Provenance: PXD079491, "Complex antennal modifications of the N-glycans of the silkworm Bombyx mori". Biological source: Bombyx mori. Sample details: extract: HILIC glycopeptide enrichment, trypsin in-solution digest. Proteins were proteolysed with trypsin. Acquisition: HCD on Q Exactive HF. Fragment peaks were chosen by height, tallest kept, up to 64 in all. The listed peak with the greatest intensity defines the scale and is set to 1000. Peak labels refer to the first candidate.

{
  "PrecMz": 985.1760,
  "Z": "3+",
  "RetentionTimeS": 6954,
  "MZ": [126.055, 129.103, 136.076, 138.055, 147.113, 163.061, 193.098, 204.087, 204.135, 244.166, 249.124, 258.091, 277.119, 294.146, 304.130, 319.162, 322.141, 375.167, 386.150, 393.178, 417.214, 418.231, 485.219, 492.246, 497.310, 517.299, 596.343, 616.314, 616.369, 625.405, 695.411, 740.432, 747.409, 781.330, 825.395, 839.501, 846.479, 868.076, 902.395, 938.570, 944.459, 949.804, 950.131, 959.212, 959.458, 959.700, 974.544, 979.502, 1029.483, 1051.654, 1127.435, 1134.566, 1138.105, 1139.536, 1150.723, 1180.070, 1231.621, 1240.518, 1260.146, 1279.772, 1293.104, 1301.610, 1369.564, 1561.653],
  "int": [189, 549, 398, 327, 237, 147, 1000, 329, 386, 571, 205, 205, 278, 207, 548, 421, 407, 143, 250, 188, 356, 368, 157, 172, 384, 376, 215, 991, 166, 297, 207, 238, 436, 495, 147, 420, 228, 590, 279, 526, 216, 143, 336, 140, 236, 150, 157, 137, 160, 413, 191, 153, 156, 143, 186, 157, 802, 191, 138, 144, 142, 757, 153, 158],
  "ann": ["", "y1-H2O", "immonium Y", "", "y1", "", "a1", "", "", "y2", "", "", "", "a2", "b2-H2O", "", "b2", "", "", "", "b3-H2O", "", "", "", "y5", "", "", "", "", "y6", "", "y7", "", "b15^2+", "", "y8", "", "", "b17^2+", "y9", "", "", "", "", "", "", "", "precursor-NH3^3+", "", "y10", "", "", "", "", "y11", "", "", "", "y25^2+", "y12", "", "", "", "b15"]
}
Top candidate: [Carbamidomethyl]-YTISASNAHGNDSADIEVIVVDKPGVPK
Confidence in the match: 35%
Alternatives: none found
Observed mass: 2952.506 Da